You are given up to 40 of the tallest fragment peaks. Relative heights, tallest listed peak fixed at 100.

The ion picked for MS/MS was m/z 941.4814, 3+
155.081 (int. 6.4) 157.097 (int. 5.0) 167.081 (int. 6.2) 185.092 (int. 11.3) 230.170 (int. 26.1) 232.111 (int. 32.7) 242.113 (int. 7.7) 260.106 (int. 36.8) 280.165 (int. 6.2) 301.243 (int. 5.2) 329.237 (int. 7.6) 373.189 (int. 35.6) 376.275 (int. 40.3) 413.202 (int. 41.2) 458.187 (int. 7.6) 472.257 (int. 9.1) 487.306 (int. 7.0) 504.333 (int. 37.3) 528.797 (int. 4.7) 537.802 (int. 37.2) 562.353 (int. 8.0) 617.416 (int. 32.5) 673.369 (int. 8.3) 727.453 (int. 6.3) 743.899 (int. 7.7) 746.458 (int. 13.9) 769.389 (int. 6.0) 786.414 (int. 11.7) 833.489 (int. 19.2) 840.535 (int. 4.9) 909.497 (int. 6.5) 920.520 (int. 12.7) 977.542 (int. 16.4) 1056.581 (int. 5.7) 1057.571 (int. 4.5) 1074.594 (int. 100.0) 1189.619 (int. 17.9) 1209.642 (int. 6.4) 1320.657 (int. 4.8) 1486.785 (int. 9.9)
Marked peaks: {"y1 +K(+229.16)": 376.275, "y2 +Q": 504.333, "y3 +L": 617.416, "y4 +E": 746.458, "y5 +S": 833.489, "y6 +S": 920.520, "y7 +G": 977.542, "y8 +P": 1074.594, "y8++": 537.802, "y9 +D": 1189.619, "y12 +PSL": 1486.785, "y12++": 743.899, "b2 +C(+57.02)V": 260.106, "b3 +L": 373.189, "b4 +V": 472.257, "b7 +SNL": 786.414, "y2-NH3": 487.306, "y8-H2O": 1056.581, "y8-NH3": 1057.571, "y8-H2O++": 528.797, "b7-NH3": 769.389, "a2": 232.111, "int PG": 155.081, "int PS-CO": 157.097, "int PS-H2O": 167.081, "int PS": 185.092, "int PGS": 242.113, "int PSLD": 413.202, "int PGSSE": 458.187, "whole tag": 230.170}
Possible identities:
- C(+57.02)VLVSNLSSTSSTPSLDPGSSELQK(+229.16) | 99%
PTMs: carbamidomethylation on C1 and a TMT 6/10/11-plex tag on K25 | Molecular formula: C115[13C]4H201N30[15N]O45S | Monoisotopic mass: 2821.4218 Da | Explained intensity: 90% | Protein match: Fatty acid synthase (FASN, A0ABI7YDG3) | Residues: 1626-1650 | Precursor neutral mass: 2821.422 Da | Order not fixed by the main ion series: C1-V2, S5-L7, S8-T13, P14-L16

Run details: The sample was obtained from Felis catus. Conditions of this sample: material: kidney cortex. The proteins were cleaved with trypsin. Instrument used: Orbitrap Fusion Lumos.